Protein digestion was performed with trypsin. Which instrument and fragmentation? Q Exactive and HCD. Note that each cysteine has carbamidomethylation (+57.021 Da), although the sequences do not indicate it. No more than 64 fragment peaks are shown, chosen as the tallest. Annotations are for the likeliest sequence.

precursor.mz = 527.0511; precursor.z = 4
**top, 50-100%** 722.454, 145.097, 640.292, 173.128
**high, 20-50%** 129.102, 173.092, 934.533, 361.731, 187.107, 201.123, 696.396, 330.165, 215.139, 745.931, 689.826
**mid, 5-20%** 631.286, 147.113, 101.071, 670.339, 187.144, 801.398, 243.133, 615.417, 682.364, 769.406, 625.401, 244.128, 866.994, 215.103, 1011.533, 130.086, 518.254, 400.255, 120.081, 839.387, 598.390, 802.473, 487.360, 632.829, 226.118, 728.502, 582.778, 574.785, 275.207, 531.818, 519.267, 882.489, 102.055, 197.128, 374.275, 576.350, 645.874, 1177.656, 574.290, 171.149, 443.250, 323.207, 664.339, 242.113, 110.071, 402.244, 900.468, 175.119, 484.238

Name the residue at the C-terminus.
Lysine, i.e. K.

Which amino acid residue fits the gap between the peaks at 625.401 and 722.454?
Measured gap 97.053 versus residue mass 97.053: a match to proline (P).

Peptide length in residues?
20 residues in total.

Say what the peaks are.
147.113: y1; 400.255: y4; 625.401: y6; 722.454: y7; 361.731: y7²⁺; 934.533: y9; 531.818: y10²⁺; 1177.656: y11; 645.874: y12²⁺; 696.396: y13²⁺; 745.931: y14²⁺; 802.473: y15²⁺; 866.994: y16²⁺; 173.092: b2; 129.102: y1-H2O; 130.086: y1-NH3; 242.113: b3-H2O; 484.238: b5-H2O; 145.097: a2; 323.207: internal PPK; 330.165: internal SIE; 443.250: internal SIEI; 576.350: internal PPKGPV; 102.055: imm E

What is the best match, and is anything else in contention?
TASIEIVTLDKPDPPKGPVK
Reliability: 99%

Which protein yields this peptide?
Titin (TTN, Q8WZ42), residues 24239 to 24258.

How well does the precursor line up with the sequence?
m/z (calc) = 527.0518; error = -1.3 ppm.

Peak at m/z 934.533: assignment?
The identity of the m/z 934.533 peak is y9: the last 9 residues (PDPPKGPVK), charge 1+.